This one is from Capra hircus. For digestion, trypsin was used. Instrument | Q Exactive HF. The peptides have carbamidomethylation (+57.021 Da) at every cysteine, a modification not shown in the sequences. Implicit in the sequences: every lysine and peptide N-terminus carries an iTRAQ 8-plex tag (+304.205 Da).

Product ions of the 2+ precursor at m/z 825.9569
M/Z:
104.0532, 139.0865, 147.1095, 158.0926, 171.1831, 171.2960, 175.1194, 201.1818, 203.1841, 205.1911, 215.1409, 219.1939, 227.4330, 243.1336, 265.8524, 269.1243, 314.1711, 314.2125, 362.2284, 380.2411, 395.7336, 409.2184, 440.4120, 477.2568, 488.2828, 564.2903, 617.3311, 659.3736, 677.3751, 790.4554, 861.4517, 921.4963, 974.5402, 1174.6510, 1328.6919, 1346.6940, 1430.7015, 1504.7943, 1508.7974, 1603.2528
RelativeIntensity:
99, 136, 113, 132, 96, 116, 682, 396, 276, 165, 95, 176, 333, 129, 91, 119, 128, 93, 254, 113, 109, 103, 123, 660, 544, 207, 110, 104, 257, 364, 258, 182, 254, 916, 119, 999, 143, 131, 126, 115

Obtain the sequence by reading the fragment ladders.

The neutral mass calculated from the precursor m/z 825.9569 and charge 2+ is 1649.899 Da.

Take water plus a proton (19.018) as the start and read the y series from the C-terminus:
y1 175.1194: +156.1016 = R
y ion 488.2828: +313.1634 = an unread stretch
y ion 617.3311: +129.0483 = E
y ion 861.4517: +244.1206 = possibly F + P, or L/I + M (order not shown)
y ion 974.5402: +113.0885 = L/I
y ion 1174.6510: +200.1108 = possibly L/I + S, or T + V (order not shown)
Final y -> MH+: 476.26 = possibly D + G, after taking off the terminal +304.21 (order not shown)

b ladder from the N-terminus, baseline proton = 1.007:
b1 362.2284: +361.2211 = G with the terminal +304.21
b2 477.2568: +115.0284 = a gap consistent with D
b3 564.2903: +87.0335 = S
b4 677.3751: +113.0848 = L/I
b5 790.4554: +113.0803 = L/I
b6 921.4963: +131.0409 = M

From b 921.4963, y 617.3311 and the neutral mass: 113.09 = L/I

Together the steps give G[115.0284 Da]SLLMLE[313.1634 Da]R, with each open stretch written as its mass. Each L may be isoleucine.

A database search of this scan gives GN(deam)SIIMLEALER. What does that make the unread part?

115.0284: N(deam), 115.027 by calculation
313.1634: ALE, 313.164 by calculation
Whole peptide: calculated 1649.897 Da, measured 1649.899.

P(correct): 99%
Matched peaks: 104.0532 [M immonium], 158.0926 [y1-17], 175.1194 [y1], 215.1409 [internal LE-28], 243.1336 [internal LE], 314.1711 [internal LEA], 362.2284 [b1], 477.2568 [b2], 488.2828 [y4], 564.2903 [b3], 617.3311 [y5], 659.3736 [b4-18], 677.3751 [b4], 790.4554 [b5], 861.4517 [y7], 921.4963 [b6], 974.5402 [y8], 1174.6510 [y10]